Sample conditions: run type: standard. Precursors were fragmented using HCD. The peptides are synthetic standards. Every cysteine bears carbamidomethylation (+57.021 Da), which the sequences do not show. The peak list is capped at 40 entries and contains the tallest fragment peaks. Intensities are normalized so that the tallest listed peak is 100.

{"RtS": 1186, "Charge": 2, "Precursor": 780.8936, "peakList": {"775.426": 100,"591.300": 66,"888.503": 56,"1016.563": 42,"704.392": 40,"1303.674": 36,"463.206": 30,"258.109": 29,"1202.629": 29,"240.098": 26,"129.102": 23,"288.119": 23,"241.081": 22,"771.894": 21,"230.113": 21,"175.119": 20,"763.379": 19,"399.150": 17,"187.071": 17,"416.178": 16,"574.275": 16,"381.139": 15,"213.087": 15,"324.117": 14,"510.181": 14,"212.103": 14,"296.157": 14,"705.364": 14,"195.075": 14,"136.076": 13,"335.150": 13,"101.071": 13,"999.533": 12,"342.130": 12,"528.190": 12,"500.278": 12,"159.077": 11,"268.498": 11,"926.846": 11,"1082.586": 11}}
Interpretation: QETGEQIAIKQCR, secure, 99%
Calculated mass: 1559.7726 Da; Precursor mass error: +0.0 ppm; Bond coverage: 11 of 12; Measured neutral mass: 1559.773 Da; Order taken from the database: Q1-E2
Ions assigned: a1 101.071, internal TG 159.077, y1 175.119, internal GE 187.071, a2 230.113, b2-18 240.098, b2-17 241.081, b2 258.109, internal ETG 288.119, y2 335.150, b3-17 342.130, b4-17 399.150, b4 416.178, y3 463.206, y8-17^2 500.278, b5-17 528.190, y4-17 574.275, y4 591.300, y5 704.392, parent-18^2 771.894, y6 775.426, y7 888.503, y8-17 999.533, y8 1016.563, y10 1202.629, y11 1303.674